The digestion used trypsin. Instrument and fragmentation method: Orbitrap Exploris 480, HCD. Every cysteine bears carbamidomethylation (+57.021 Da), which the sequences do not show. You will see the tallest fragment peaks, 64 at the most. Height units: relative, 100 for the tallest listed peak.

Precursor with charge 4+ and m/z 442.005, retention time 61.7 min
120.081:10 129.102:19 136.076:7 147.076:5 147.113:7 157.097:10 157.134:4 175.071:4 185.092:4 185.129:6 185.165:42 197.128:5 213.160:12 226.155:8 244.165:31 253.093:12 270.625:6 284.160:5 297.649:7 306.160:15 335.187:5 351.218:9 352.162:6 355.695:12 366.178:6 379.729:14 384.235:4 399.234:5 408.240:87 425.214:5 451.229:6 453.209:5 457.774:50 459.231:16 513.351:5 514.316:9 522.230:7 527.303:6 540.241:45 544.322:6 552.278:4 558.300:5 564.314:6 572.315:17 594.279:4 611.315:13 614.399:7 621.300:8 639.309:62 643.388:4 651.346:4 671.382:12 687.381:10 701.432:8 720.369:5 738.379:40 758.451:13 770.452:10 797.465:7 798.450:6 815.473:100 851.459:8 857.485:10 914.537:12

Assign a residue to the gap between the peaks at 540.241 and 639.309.
Taking the difference yields 99.068, in agreement with valine (V), residue mass 99.068.

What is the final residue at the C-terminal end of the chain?
The residue is lysine (K).

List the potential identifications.
SSIHDVVLVGGSTRIPK
How sure: secure

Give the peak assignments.
  147.113 y1
  244.165 y2
  513.351 y4
  614.399 y5
  701.432 y6
  351.218 y6²⁺
  758.451 y7
  379.729 y7²⁺
  815.473 y8
  408.240 y8²⁺
  914.537 y9
  457.774 y9²⁺
  514.316 y10²⁺
  175.071 b2
  425.214 b4
  540.241 b5
  270.625 b5²⁺
  639.309 b6
  738.379 b7
  851.459 b8
  129.102 y1-H2O
  226.155 y2-H2O
  797.465 y8-H2O
  798.450 y8-NH3
  399.234 y8-H2O²⁺
  522.230 b5-H2O
  621.300 b6-H2O
  720.369 b7-H2O
  147.076 a2
  611.315 a6
  157.097 int VG
  185.165 int VL-CO
  213.160 int VL
  253.093 int HD
  352.162 int HDV
  366.178 int IHD
  451.229 int HDVV
  453.209 int SIHD

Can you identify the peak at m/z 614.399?
m/z 614.399: y5, the last 5 residues (TRIPK), charge 1+.

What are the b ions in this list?
b2, b4, b5, b6, b7 and b8.

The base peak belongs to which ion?
m/z 815.473 is assigned as y8, that is, the last 8 residues (GGSTRIPK), charge 1+.